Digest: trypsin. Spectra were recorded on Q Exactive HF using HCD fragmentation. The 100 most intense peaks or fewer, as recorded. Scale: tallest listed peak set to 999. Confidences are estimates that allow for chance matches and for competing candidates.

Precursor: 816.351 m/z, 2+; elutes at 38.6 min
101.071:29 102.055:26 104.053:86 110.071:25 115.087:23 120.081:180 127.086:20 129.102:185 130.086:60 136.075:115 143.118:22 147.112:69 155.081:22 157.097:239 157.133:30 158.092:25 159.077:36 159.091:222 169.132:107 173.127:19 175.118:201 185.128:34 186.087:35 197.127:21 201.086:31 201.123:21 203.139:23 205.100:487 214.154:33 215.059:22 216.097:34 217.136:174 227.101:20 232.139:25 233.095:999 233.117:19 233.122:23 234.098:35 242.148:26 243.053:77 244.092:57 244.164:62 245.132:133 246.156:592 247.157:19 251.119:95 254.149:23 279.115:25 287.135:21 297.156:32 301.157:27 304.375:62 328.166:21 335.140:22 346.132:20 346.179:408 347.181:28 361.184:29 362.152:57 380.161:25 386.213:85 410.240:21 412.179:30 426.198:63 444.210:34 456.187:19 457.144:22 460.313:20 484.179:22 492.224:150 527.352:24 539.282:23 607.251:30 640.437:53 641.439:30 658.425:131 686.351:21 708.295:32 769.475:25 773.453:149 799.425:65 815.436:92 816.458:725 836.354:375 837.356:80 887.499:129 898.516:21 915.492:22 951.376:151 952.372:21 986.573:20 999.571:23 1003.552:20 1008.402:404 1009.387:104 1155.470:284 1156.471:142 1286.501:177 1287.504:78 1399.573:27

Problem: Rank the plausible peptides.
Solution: {"TMIMFGDGATDMDAR": "highly likely"}

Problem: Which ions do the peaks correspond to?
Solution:
- 233.095: b2
- 246.156: y2
- 205.100: a2
- 346.179: b3
- 1008.402: y10
- 836.354: y8
- 1155.470: y11
- 175.118: y1
- 120.081: imm. F
- 1286.501: y12
- 217.136: int(MI-28)
- 951.376: y9
- 492.224: y4
- 1156.471: y11 isotope
- 245.132: int(MI)
- 251.119: int(MF-28)
- 104.053: imm. M
- 837.356: y8 isotope
- 1287.504: y12 isotope
- 244.092: int(DGA)
- 234.098: b2 isotope
- 708.295: y6
- 607.251: y5
- 361.184: y3
- 347.181: b3 isotope
- 279.115: int(MF)
- 158.092: y1-17
- 328.166: b3-18
- 952.372: y9 isotope
- 247.157: y2 isotope

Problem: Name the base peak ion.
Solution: That peak, m/z 233.095, is b2: the first 2 residues (TM), charge 1+.

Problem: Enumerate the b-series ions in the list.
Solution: b2 and b3.

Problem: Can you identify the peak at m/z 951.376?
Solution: Peak at m/z 951.376, assigned y9: the last 9 residues (DGATDMDAR), charge 1+.

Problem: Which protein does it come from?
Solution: phosphoserine phosphatase (PCOR1329_LOCUS36583, A0ABN9T8E8, Prorocentrum cordatum), residues 242 to 256; number of other genes with the same peptide: 3.